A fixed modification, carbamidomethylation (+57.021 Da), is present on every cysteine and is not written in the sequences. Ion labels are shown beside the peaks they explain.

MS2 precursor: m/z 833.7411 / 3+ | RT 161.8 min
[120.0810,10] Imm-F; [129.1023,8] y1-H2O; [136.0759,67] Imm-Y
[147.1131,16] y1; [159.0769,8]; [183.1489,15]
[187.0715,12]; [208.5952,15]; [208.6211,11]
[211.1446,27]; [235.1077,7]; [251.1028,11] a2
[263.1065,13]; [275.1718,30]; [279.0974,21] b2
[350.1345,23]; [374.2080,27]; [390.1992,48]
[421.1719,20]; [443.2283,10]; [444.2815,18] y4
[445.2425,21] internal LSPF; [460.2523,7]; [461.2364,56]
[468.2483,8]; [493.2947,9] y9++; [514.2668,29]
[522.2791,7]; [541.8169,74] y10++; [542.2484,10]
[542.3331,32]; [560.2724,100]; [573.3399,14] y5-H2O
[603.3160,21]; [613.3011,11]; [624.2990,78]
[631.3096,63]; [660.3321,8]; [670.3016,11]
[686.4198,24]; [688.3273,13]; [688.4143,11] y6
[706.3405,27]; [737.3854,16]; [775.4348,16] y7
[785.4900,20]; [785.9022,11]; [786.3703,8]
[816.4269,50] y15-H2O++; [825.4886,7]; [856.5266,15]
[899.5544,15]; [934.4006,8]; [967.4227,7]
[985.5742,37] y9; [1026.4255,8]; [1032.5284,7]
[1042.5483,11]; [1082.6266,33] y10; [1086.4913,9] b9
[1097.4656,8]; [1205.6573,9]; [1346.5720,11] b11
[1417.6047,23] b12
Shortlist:
1) YDITNQDHVMEAPPLSPFPSIK: 90%
PTMs: none
Matched intensity: 33%
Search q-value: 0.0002
Protein: RB transcriptional corepressor like 1 (RBL1, A0A8V0ZZS3)
Location: 981-1002
Organism: Gallus gallus
Residues whose order the peaks leave open: Y1-D2, I3-V9, M10-E11, P14-L15, P17-F18, P19-I21

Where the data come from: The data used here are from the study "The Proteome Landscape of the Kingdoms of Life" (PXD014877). Conditions of this sample: organism: Gallus gallus; fraction: high-pH fraction 7. The proteins were cleaved with trypsin. Setup: Q Exactive, HCD.